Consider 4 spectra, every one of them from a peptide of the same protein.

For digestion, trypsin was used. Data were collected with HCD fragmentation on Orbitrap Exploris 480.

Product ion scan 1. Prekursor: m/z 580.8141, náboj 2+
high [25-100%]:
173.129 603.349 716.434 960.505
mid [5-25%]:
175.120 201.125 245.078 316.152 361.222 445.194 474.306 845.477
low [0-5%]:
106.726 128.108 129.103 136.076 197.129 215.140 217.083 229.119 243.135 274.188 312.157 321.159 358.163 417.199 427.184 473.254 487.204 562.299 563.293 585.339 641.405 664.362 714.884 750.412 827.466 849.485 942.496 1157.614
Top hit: SIDELELSVR
Certainty: almost certain, 99%
Annotated peaks:
* 175.12 = y1 +R
* 274.19 = y2 +V
* 361.22 = y3 +S
* 474.31 = y4 +L
* 603.35 = y5 +E
* 716.43 = y6 +L
* 845.48 = y7 +E
* 960.51 = y8 +D
* 201.13 = b2 +SI
* 316.15 = b3 +D
* 445.19 = b4 +E
* 585.34 = y5-H2O
* 827.47 = y7-H2O
* 942.50 = y8-H2O
* 427.18 = b4-H2O
* 173.13 = a2
* 417.20 = a4
* 215.14 = internal-EL-CO
* 217.08 = internal-DE-CO
* 229.12 = internal-ID
* 243.14 = internal-EL
* 245.08 = internal-DE
* 358.16 = internal-IDE
* 487.20 = internal-DELE

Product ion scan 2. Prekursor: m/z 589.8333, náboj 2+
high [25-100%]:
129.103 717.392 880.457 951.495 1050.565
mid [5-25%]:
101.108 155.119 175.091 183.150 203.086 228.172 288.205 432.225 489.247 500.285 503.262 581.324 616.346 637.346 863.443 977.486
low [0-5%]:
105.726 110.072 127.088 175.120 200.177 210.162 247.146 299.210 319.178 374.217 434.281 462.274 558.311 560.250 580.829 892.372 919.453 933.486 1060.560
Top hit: KVAYTIEQAR
Certainty: almost certain, 99%
Annotated peaks:
* 175.12 = y1 +R
* 374.22 = y3 +QA
* 503.26 = y4 +E
* 616.35 = y5 +I
* 717.39 = y6 +T
* 880.46 = y7 +Y
* 951.50 = y8 +A
* 1050.57 = y9 +V
* 228.17 = b2 +KV
* 299.21 = b3 +A
* 462.27 = b4 +Y
* 933.49 = y8-H2O
* 210.16 = b2-H2O
* 101.11 = a1
* 200.18 = a2
* 434.28 = a4
* 580.83 = parent-H2O(2+)
* 581.32 = parent-NH3(2+)
Probable co-eluting peptide: AMNPEHPDLR, 2+, precursor 590.29. Ions: b2 203.09, y2 288.21, y4 500.29, y5 637.35, y7 863.44, b8 892.37, y8 977.49

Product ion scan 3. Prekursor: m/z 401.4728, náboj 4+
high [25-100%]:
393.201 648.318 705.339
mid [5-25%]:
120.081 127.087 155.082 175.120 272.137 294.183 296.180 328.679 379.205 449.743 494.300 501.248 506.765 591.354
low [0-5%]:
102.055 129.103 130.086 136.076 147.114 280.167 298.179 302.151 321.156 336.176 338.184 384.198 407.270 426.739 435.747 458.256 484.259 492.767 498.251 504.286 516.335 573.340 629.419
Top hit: RRDDIELNPSLFK
Certainty: almost certain, 99%
Annotated peaks:
* 147.11 = y1 +K
* 294.18 = y2 +F
* 407.27 = y3 +L
* 494.30 = y4 +S
* 591.35 = y5 +P
* 296.18 = y5(2+)
* 272.14 = b4(2+)
* 328.68 = b5(2+) +I
* 393.20 = b6(2+) +E
* 449.74 = b7(2+) +L
* 506.77 = b8(2+) +N
* 129.10 = y1-H2O
* 130.09 = y1-NH3
* 573.34 = y5-H2O
* 384.20 = b6-H2O(2+)
* 498.25 = b8-NH3(2+)
* 280.17 = internal-PSL-H2O
* 298.18 = internal-PSL
* 102.06 = E immonium
* 120.08 = F immonium

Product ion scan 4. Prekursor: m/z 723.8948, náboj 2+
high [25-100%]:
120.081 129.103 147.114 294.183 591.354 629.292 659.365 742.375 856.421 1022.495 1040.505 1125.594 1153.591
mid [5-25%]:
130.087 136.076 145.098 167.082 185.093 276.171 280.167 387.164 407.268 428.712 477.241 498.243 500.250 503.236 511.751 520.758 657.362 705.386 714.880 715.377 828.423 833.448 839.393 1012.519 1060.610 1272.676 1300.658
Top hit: RDDIELNPSLFK
Certainty: highly likely, 90%
Annotated peaks:
* 147.11 = y1 +K
* 294.18 = y2 +F
* 407.27 = y3 +L
* 591.35 = y5 +PS
* 1060.61 = y9
* 387.16 = b3 +RDD
* 500.25 = b4 +I
* 629.29 = b5 +E
* 742.38 = b6 +L
* 856.42 = b7 +N
* 428.71 = b7(2+)
* 477.24 = b8(2+) +P
* 1040.51 = b9 +S
* 520.76 = b9(2+)
* 1153.59 = b10 +L
* 1300.66 = b11 +F
* 129.10 = y1-H2O
* 130.09 = y1-NH3
* 276.17 = y2-H2O
* 839.39 = b7-NH3
* 1022.50 = b9-H2O
* 511.75 = b9-H2O(2+)
* 828.42 = a7
* 1125.59 = a10
* 714.88 = parent-H2O(2+)
* 715.38 = parent-NH3(2+)
* 167.08 = internal-PS-H2O
* 185.09 = internal-PS
* 120.08 = F immonium

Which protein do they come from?
DNA-directed RNA polymerase subunit alpha (rpoA, A0A4P6HMG9, Solidesulfovibrio carbinolicus).

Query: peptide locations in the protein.
KVAYTIEQAR (189-198), RRDDIELNPSLFK (253-265), RDDIELNPSLFK (254-265), SIDELELSVR (266-275).

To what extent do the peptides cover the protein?
They cover 10% of the protein, 33 of its 347 residues.